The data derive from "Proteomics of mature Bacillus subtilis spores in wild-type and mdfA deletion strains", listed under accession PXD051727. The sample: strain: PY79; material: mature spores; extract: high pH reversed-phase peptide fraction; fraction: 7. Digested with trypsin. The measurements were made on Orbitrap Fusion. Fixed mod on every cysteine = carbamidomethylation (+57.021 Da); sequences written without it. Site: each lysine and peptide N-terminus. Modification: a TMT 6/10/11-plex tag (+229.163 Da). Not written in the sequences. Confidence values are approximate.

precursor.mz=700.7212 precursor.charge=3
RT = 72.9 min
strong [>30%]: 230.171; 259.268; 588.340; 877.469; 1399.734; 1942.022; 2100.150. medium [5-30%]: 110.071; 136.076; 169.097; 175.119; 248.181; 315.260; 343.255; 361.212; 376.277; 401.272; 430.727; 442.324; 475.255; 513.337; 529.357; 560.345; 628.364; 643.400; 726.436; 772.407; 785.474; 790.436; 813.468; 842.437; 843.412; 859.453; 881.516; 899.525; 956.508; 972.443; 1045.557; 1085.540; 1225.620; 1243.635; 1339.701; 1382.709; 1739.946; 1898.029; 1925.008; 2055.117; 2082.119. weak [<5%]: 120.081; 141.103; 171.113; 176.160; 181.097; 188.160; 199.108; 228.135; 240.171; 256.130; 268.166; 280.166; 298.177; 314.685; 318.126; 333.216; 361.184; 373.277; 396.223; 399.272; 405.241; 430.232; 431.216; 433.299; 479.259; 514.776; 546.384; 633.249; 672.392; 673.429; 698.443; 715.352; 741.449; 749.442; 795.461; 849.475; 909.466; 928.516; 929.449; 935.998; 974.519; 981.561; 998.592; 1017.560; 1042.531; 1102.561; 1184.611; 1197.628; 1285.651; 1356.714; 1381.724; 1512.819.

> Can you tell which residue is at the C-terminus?
Residue: arginine (R).

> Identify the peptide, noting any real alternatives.
MNLIPTVIEQTNRGER - 99%

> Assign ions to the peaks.
175.119: y1; 361.184: y3; 181.097: y3^2; 1102.561: y9; 1399.734: y12; 1512.819: y13; 361.212: b1; 475.255: b2; 588.340: b3; 899.525: b6; 998.592: b7; 715.352: y6-NH3; 843.412: y7-NH3; 1085.540: y9-NH3; 1184.611: y10-NH3; 1285.651: y11-NH3; 1381.724: y12-H2O; 1382.709: y12-NH3; 881.516: b6-H2O; 981.561: b7-NH3; 333.216: a1; 560.345: a3; 2100.150: precursor; 280.166: internal PTV-H2O; 298.177: internal PTV; 230.171: whole tag

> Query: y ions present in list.
y1, y3, y9, y12 and y13.

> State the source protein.
ATP-dependent Clp protease proteolytic subunit (clpP, P80244), residues 1 to 16.

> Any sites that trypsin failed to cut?
No cut occurred after R13, so the count is 1.

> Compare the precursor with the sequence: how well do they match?
Calculation gives m/z 700.7193, hence an error of +2.7 ppm.